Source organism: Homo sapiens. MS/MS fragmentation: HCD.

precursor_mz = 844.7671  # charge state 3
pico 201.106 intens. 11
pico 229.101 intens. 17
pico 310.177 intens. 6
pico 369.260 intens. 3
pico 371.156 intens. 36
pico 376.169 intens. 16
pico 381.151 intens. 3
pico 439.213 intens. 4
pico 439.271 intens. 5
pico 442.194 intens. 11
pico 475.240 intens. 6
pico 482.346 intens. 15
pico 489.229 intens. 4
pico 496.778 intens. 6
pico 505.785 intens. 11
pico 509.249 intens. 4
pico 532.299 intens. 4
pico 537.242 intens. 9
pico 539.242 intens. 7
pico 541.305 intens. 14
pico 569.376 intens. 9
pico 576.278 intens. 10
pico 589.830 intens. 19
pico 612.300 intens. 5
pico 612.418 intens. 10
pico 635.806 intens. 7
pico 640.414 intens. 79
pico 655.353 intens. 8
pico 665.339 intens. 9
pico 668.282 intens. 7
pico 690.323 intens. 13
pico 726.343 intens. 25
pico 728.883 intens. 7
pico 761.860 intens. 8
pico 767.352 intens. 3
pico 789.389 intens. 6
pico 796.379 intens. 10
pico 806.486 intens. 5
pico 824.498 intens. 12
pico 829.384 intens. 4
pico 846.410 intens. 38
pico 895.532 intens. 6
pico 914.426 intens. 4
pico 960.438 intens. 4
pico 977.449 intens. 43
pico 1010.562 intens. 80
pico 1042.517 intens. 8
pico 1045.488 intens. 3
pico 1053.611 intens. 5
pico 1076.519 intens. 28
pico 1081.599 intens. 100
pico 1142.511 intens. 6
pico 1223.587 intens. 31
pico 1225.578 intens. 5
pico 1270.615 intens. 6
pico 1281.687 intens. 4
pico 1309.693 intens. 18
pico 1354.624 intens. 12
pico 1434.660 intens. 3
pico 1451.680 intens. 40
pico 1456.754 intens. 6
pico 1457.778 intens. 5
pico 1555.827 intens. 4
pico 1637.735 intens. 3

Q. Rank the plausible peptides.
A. RVIISAPSADAPMFVMGVNHEKY 0.99

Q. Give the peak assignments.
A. b11 = 1081.599 | b10 = 1010.562 | b6 = 640.414 | y8 = 977.449 | y12 = 1451.680 | y7 = 846.410 | PSAD internal = 371.156 | y10 = 1223.587 | y9 = 1076.519 | y12²⁺ = 726.343 | b12²⁺ = 589.830 | b13 = 1309.693 | PM internal = 229.101 | PMF internal = 376.169 | b4 = 482.346 | b11²⁺ = 541.305 | y5 = 690.323 | y11 = 1354.624 | b8 = 824.498 | b10²⁺ = 505.785 | PSADA internal = 442.194 | PM-CO internal = 201.106 | y4 = 576.278 | a6 = 612.418 | b5 = 569.376 | y13²⁺ = 761.860 | b13²⁺ = 655.353 | PSADAP internal = 539.242 | b14²⁺ = 728.883 | PMFV internal = 475.240 | b14 = 1456.754 | y2 = 310.177 | b10-H2O²⁺ = 496.778 | b9 = 895.532 | y6 = 789.389 | b8-H2O = 806.486 | a11 = 1053.611 | b9-H2O²⁺ = 439.271 | y10²⁺ = 612.300 | NHEK internal = 509.249 | b11-H2O²⁺ = 532.299 | b15 = 1555.827 | y7-NH3 = 829.384 | y8²⁺ = 489.229 | b3 = 369.260 | y12-NH3 = 1434.660 | y14 = 1637.735 | NHE internal = 381.151